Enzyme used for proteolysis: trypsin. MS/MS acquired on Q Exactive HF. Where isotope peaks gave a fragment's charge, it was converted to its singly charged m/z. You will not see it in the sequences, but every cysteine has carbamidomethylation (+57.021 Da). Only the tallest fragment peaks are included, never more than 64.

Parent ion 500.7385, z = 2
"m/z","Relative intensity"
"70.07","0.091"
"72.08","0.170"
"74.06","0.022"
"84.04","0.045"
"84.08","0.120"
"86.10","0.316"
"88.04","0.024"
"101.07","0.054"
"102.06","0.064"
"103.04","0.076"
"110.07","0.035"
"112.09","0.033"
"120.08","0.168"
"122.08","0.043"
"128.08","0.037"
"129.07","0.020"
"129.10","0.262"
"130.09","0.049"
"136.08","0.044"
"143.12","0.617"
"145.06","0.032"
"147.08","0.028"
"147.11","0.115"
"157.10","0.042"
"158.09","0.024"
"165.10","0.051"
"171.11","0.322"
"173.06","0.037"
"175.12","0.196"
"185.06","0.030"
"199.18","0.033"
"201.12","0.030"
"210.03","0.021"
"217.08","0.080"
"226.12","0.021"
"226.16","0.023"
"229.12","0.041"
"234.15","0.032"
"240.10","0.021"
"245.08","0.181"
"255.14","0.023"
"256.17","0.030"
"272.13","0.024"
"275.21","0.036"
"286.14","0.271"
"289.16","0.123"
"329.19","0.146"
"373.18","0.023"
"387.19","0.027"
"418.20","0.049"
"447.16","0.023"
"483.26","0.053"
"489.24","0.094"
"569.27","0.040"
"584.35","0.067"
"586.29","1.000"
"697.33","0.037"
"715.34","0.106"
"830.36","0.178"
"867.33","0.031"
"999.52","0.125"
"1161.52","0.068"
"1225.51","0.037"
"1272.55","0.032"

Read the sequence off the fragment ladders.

A precursor at m/z 500.7385 with charge 2+ means a neutral mass of 999.462 Da.

y series (read from the C-terminus; start 19.018, water plus a proton):
y1 175.12: +156.10 = R
y2 289.16: +114.04 = N
y3 418.20: +129.04 = E
y4 489.24: +71.04 = A
y5 586.29: +97.05 = P
y6 715.34: +129.05 = E
y7 830.36: +115.02 = D
From the last y ion to the intact peptide (MH+): 170.11 = a gap, perhaps A + V, or G + L/I

b ions in order from the N-terminus, measured from a proton (1.007):
b2 171.11: +170.10 = a gap, perhaps A + V, or G + L/I
b3 286.14: +115.03 = D

Combined: (170.10 Da)DEPAENR. These steps give only the mass of each gap.

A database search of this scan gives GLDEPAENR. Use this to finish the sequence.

The gap of 170.10 is GL, calculated 170.106.
Its calculated mass is 999.462 Da, and the precursor gives 999.462.

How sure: very high, 99%
Labelled peaks: 586.29 y5; 143.12 a2; 171.11 b2; 86.10 immonium L/I; 286.14 b3; 175.12 y1; 245.08 int DE; 830.36 y7; 289.16 y2; 715.34 y6; 489.24 y4; 70.07 immonium P; 217.08 int DE-CO; 102.06 immonium E; 418.20 y3; 84.04 immonium E-H2O; 229.12 int LD; 569.27 y5-NH3; 697.33 y6-H2O; 112.09 immonium R-NH3; 201.12 int LD-CO; 272.13 y2-NH3; 88.04 immonium D; 158.09 y1-NH3